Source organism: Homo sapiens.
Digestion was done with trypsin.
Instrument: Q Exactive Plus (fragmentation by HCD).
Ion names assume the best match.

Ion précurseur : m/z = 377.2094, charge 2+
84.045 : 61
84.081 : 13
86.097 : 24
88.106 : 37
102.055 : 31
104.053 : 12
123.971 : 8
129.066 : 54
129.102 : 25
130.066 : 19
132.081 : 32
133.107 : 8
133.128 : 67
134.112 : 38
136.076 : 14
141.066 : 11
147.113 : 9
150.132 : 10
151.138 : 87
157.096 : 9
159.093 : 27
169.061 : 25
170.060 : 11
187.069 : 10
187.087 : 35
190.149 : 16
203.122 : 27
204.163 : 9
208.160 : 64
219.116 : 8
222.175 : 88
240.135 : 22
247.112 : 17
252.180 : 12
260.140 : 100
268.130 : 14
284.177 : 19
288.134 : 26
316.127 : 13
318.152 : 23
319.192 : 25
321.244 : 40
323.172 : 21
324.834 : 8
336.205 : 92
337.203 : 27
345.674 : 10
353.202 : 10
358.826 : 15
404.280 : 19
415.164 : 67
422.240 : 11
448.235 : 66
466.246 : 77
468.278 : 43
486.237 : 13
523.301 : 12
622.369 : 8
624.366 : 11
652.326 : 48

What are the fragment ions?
{"151.14": "y1", "222.18": "y2", "321.24": "y3", "468.28": "y4", "284.18": "y5^2+", "624.37": "y6", "187.07": "b2", "133.13": "y1-H2O", "134.11": "y1-NH3", "204.16": "y2-H2O", "404.28": "y4-CH4SO", "252.18": "y5-CH4SO^2+", "169.06": "b2-H2O", "268.13": "b3-H2O", "415.16": "b4-H2O", "102.06": "a1", "84.05": "immonium E-H2O", "104.05": "immonium M"}

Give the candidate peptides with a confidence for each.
{"EGVM[Oxidation]VAK[Label:2H(4)]": "99%"}

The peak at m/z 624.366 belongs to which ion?
m/z 624.366 represents y6, namely the last 6 residues (GVMVAK), charge 1+.